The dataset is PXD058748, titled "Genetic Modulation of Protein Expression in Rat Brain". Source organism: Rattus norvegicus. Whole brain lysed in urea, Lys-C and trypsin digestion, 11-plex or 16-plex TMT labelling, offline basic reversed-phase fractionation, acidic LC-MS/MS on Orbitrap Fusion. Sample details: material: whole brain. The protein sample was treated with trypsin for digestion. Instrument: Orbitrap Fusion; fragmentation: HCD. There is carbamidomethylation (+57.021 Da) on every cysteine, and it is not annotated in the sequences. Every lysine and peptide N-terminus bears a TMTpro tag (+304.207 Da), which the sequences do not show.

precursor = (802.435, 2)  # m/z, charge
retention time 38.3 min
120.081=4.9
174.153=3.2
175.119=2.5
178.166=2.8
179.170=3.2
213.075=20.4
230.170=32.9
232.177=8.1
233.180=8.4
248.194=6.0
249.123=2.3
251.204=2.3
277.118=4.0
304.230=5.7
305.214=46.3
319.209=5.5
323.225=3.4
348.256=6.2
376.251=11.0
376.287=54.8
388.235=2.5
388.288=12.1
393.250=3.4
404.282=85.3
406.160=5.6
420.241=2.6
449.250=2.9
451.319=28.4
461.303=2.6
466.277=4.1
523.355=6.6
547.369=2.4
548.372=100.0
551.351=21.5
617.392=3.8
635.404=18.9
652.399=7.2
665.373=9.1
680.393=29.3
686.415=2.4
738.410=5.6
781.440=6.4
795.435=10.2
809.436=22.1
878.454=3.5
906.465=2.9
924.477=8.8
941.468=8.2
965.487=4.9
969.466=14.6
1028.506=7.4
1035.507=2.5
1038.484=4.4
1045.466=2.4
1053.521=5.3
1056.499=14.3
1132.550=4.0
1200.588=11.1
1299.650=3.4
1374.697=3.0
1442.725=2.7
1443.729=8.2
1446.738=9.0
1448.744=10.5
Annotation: 451.319 y1 | 548.372 y2 | 635.404 y3 | 795.435 y4 | 924.477 y5 | 1053.521 y6 | 1200.588 y7 | 404.282 b1 | 551.351 b2 | 680.393 b3 | 809.436 b4 | 969.466 b5 | 1056.499 b6 | 617.392 y3-H2O | 906.465 y5-H2O | 1035.507 y6-H2O | 1038.484 b6-H2O | 376.287 a1 | 523.355 a2 | 652.399 a3 | 781.440 a4 | 941.468 a5 | 1028.506 a6 | 249.123 internal FE-CO | 277.118 internal FE | 406.160 internal FEE | 120.081 imm(F) | 305.214 intact tag
Suggested sequence: VFEECSPK, probability 99%
PTMs: only the fixed ones; Bond coverage: 7 of 7; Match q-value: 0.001; Protein: Family with sequence similarity 117, member B (Fam117b, F1M8D5); Residues: 474-481; Organism: Rattus norvegicus; Precursor neutral mass: 1602.855 Da; Stretches of unproven order: none